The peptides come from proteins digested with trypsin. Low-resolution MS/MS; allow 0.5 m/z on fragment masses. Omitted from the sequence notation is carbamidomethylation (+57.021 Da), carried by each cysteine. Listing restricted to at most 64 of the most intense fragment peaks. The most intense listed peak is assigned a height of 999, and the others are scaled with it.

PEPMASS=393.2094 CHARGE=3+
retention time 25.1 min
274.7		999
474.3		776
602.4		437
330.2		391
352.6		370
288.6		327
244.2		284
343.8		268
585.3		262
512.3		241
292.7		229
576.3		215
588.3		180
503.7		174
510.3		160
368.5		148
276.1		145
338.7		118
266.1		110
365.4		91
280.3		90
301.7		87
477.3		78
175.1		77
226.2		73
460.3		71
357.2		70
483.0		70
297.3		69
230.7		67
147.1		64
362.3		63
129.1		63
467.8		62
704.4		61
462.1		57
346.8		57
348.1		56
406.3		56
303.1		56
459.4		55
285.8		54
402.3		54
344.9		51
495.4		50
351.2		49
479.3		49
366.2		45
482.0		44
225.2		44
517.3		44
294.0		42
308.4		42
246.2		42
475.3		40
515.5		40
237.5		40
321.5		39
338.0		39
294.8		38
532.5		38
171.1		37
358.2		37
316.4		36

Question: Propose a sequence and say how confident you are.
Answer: GPNHAVQVMPK
Confidence in the match: confident, 99%
Competing matches: none in contention

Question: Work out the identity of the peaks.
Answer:
147.1  y1
226.2  y2-H2O
244.2  y2
288.6  b6^2
301.7  y5^2
343.8  b7-H2O^2
351.2  y6^2
352.6  b7^2
357.2  y3-H2O
402.3  b8^2
406.3  b4
467.8  b9^2
474.3  y4
475.3  y4 isotope
477.3  b5
512.3  y9^2
576.3  b6
585.3  y5-NH3
602.4  y5
704.4  b7